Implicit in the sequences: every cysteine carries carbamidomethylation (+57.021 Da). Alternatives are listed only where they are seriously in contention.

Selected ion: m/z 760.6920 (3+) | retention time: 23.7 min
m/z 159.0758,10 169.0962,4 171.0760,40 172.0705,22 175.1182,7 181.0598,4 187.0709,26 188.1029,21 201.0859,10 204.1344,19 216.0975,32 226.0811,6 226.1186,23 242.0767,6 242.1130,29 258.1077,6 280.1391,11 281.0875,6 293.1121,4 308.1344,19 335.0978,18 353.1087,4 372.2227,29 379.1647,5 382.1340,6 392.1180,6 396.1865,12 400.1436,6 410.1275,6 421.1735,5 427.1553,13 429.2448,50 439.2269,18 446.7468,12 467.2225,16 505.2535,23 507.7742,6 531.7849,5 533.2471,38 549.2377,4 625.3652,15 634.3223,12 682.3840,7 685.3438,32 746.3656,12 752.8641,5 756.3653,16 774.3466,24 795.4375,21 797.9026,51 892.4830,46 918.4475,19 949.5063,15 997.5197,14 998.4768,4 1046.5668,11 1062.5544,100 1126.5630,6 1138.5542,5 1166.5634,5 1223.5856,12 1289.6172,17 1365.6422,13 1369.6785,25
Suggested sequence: GENGSP(ox)GAPGAP(ox)GHP(ox)GPP(ox)GPVGPAGK (favoured)
Neutral mass: 2279.054 Da
Explained peaks: a(2) = 159.0758; int(AP) = 169.0962; int(P(ox)G) = 171.0760; int(NG) = 172.0705; b(2) = 187.0709; int(SP(ox)) = 201.0859; y(2) = 204.1344; int(GAP) = 226.1186; int(P(ox)GA) = 242.1130; int(GSP(ox)) = 258.1077; int(P(ox)GH) = 308.1344; y(4) = 372.2227; int(P(ox)GAPG) = 396.1865; b(5)-H2O = 427.1553; y(5) = 429.2448; y(10)++ = 446.7468; int(P(ox)GAPGA) = 467.2225; y(12)++ = 531.7849; int(PGAP(ox)GH) = 533.2471; y(7) = 625.3652; y(8) = 682.3840; y(15)++ = 685.3438; y(9) = 795.4375; y(18)++ = 797.9026; y(10) = 892.4830; y(21)++ = 918.4475; y(11) = 949.5063; y(12) = 1062.5544; y(15) = 1369.6785

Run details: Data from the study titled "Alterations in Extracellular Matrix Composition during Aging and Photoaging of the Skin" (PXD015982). The sample is from Homo sapiens. Recorded for this sample: material: skin, inner arm (sun-protected); extract: insoluble ECM fraction (CNBr digest). The sample was digested using trypsin. Recorded on LTQ Orbitrap Velos.